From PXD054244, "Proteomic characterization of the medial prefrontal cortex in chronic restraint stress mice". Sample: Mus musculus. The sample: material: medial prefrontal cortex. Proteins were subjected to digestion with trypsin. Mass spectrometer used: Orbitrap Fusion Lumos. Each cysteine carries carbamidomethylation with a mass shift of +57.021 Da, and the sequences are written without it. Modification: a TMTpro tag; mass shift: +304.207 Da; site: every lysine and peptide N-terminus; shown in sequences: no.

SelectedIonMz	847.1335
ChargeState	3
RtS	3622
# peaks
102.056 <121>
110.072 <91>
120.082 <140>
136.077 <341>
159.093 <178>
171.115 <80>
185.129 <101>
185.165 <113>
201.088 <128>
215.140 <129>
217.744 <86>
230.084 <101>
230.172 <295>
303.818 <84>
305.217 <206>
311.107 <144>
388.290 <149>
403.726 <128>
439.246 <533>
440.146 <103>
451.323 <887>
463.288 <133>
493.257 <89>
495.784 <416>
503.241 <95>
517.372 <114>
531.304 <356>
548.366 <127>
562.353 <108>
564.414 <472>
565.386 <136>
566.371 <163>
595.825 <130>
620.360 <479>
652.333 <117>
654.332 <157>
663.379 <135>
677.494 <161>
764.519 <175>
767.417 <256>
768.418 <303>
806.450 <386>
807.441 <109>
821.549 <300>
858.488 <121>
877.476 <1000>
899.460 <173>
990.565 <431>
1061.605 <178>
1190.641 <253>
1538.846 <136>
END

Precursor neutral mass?
Computed: 2538.379 Da. Method: (m/z − 1.00728) × 3.

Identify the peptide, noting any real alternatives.
1) TVDWALAEYM(ox)AFGSLLK [0.99]

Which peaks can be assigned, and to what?
immonium E 102.056, immonium F 120.082, immonium Y 136.077, immonium W 159.093, AL internal 185.129, AE internal 201.088, whole tag 305.217, YM(ox) internal 311.107, y1 451.323, y2 564.414, b3 620.360, y3 677.494, y4 764.519, b4 806.450, y5 821.549, y13-H2O^2 858.488, b5 877.476, b6 990.565, b7 1061.605, b8 1190.641

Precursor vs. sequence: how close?
Referenced to the computed m/z of 847.1303, the error is +3.8 ppm.

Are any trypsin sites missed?
Count: 0.

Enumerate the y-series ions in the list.
y1, y2, y3, y4 and y5.